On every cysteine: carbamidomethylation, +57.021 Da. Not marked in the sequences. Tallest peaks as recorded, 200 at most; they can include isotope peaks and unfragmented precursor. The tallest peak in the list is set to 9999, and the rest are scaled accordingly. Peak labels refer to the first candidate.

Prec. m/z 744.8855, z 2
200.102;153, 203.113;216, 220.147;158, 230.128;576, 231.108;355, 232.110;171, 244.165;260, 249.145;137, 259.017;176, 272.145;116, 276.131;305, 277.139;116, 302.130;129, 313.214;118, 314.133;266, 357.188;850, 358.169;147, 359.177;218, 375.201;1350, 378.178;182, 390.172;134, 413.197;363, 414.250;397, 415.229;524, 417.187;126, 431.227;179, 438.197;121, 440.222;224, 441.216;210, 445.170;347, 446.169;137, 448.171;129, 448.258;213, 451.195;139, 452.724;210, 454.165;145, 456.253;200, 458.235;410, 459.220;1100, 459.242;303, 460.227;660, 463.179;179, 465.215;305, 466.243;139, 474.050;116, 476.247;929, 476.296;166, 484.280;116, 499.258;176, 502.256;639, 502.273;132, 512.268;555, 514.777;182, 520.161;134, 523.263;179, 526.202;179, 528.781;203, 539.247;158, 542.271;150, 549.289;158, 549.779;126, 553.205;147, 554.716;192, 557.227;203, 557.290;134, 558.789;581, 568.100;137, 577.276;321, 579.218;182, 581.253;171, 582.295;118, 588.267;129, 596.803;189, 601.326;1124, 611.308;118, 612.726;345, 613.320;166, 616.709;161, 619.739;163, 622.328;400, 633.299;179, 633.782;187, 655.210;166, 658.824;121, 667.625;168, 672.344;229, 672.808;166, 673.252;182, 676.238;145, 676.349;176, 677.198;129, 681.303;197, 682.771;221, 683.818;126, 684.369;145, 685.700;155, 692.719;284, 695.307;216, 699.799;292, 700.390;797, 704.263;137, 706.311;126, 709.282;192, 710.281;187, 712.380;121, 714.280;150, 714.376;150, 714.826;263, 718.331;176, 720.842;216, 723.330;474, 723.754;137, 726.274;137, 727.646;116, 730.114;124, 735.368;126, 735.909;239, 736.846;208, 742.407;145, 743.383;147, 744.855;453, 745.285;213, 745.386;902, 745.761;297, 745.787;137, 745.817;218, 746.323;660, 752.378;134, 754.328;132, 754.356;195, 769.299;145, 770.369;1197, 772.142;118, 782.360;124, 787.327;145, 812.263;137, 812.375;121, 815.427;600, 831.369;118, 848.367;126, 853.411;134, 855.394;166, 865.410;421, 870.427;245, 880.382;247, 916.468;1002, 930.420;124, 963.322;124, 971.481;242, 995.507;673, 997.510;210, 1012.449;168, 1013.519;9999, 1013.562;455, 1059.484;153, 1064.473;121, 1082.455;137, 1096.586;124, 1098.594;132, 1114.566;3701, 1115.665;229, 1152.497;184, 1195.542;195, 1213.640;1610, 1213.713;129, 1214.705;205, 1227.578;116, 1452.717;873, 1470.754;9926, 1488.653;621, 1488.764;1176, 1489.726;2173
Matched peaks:
1013.519 y10
1114.566 y11
1213.640 y12
375.201 b3
1488.764 prec
601.326 y6
459.220 b4-NH3
916.468 y9
476.247 b4
357.188 b3-H2O
700.390 y7
995.507 y10-H2O
460.227 b4-NH3 13C
502.256 y5
815.427 y8
512.268 PTDVV internal
415.229 y4
458.235 b4-H2O
276.131 b2
314.133 PTD internal
244.165 y2
870.427 b8-H2O
672.344 y13-NH3^2+
358.169 b3-NH3
1227.578 b12-H2O
Putative peptide: QFVTPTDVVSGNPK (99%)
Calculated monoisotopic mass: 1487.7620 Da
Precursor mass error: -3.7 ppm
Explained intensity: 41%
Bonds covered: 10 of 13
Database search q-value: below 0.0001
Source protein: Plastin-3 (pls3, A0A8D0AUY4)
Protein positions: 354-367

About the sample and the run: Enzyme used for proteolysis: trypsin. Measurements were performed with timsTOF Pro as the instrument.